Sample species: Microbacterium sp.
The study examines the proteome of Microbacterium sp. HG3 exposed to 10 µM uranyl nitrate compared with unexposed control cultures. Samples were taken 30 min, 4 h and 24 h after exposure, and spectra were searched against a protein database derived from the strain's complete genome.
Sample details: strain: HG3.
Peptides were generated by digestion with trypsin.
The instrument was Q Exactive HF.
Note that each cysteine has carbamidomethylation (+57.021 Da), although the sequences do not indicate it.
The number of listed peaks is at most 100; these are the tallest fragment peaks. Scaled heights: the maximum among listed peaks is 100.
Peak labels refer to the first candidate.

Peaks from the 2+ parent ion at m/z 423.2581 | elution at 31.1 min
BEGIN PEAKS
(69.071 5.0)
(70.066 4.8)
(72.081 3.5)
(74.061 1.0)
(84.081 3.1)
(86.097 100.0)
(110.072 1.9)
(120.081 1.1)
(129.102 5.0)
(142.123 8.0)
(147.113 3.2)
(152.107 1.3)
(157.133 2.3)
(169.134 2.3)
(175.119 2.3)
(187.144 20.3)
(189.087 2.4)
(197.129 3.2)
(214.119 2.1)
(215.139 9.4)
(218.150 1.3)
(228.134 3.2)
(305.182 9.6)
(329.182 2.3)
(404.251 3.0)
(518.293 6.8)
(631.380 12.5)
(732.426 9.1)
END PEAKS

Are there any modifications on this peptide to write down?
Modifications to report: none.

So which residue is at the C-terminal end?
K, lysine.

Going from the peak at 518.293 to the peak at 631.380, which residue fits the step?
A gap of 113.087 fits leucine or isoleucine (L/I), residue mass 113.084.

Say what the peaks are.
147.113 is y_1; 218.150 is y_2; 305.182 is y_3; 404.251 is y_4; 518.293 is y_5; 631.380 is y_6; 732.426 is y_7; 215.139 is b_2; 129.102 is y_1-H2O; 197.129 is b_2-H2O; 187.144 is a_2; 214.119 is int(NV); 228.134 is int(LN); 329.182 is int(TLN); 72.081 is imm. V; 74.061 is imm. T; 84.081 is imm. K-NH3; 86.097 is imm. L/I

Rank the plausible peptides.
ITLNVSAK [almost certain, 99%]

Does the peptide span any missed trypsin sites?
It has none.

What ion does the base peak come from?
The annotation at m/z 86.097 is imm. L/I, which stands for the immonium ion of leucine or isoleucine.